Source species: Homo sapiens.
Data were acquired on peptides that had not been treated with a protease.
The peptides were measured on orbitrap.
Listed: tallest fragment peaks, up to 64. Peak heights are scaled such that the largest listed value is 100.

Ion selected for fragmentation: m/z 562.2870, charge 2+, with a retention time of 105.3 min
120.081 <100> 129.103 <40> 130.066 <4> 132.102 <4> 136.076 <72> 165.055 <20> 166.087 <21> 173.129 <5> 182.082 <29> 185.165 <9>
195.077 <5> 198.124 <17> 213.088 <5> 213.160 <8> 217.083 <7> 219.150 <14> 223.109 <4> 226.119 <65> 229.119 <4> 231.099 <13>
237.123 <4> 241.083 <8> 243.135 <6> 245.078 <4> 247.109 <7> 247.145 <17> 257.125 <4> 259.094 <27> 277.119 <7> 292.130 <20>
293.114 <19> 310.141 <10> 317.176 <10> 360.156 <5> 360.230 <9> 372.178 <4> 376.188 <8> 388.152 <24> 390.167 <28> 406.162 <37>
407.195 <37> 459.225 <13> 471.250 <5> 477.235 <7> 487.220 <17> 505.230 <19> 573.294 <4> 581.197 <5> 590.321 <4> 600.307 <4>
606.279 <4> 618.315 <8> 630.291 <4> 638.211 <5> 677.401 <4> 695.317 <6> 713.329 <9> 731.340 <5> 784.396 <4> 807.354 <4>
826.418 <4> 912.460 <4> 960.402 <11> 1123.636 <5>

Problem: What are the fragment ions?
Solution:
Imm-F	120.081
Imm-Y	136.076
internal-PQ	226.119
b3	406.162
y3	407.195
y1	182.082
y3-NH3	390.167
b2	259.094
b3-H2O	388.152
y2-H2O	292.130
y2-NH3	293.114
b4	505.230
internal-FV	247.145
internal-PQ-CO	198.124
b4-H2O	487.220
internal-FV-CO	219.150
a2	231.099
y2	310.141
internal-VL-CO	185.165
internal-FVL	360.230
internal-VL	213.160
b5	618.315
b2-H2O	241.083
internal-EFV	376.188
internal-EF	277.119
a4	477.235
a5	590.321
b5-H2O	600.307

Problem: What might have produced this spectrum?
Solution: EEFVLVPQY, firm, 99%

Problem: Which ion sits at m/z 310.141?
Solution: The peak at m/z 310.141 is assigned to y2, which represents the last 2 residues (QY), charge 1+.